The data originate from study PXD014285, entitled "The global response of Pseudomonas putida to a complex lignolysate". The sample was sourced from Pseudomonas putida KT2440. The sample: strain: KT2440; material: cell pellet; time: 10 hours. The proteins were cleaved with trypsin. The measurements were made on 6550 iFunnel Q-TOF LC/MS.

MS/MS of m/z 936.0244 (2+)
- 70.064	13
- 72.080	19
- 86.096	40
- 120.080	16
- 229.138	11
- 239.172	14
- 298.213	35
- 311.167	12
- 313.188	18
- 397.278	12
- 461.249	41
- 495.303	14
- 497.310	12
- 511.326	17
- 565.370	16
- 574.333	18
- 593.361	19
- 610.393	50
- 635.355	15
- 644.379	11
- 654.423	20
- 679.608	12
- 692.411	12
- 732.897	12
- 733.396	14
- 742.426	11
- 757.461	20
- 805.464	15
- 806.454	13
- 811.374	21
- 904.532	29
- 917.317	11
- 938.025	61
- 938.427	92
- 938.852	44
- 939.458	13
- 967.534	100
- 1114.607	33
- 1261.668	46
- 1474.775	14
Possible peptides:
  IALVNVFFPPQAIGGATR (0.90)
Modified residues: none
Elemental formula: C88H139N23O22
Share of listed intensity explained: 54%
Bonds covered: 8 of 17
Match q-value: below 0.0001
Protein match: Glycosyl transferase (PP_1786, Q88LZ0)
Precursor neutral mass: 1870.034 Da
Peak assignments:
* 70.064 = Imm-P
* 72.080 = Imm-V
* 86.096 = Imm-L/I
* 120.080 = Imm-F
* 298.213 = b3+
* 313.188 = int. VNV
* 397.278 = b4+
* 461.249 = y5+
* 511.326 = b5+
* 574.333 = y6+
* 593.361 = b6-NH3+
* 610.393 = b6+
* 757.461 = b7+
* 904.532 = b8+
* 967.534 = y10+
* 1114.607 = y11+
* 1261.668 = y12+
* 1474.775 = y14+